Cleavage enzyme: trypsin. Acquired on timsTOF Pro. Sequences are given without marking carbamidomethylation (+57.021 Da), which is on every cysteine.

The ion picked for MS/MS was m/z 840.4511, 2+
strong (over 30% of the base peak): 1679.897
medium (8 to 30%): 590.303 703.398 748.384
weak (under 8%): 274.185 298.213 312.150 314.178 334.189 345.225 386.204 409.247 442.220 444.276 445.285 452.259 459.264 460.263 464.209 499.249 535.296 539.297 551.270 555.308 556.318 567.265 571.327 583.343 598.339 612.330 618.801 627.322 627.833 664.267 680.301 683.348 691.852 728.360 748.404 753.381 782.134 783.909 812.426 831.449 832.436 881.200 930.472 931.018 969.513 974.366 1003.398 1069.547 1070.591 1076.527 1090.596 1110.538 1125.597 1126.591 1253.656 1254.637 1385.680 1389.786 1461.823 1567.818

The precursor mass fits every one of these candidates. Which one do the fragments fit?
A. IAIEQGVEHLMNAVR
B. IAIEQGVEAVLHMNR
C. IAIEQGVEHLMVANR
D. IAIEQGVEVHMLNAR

Answer: A

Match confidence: 0.98
Peak assignments:
274.19  y2
298.21  b3
345.23  y3
409.25  b4-H2O
459.26  y4
555.31  b5
590.30  y5
612.33  b6
618.80  y11-NH3^2
627.32  y11^2
691.85  y12^2
703.40  y6
748.38  y13^2
753.38  b14^2
783.91  y14^2
831.45  prec-H2O^2
1090.60  b10
1125.60  y10
1126.59  y10 13C
1253.66  y11
1679.90  prec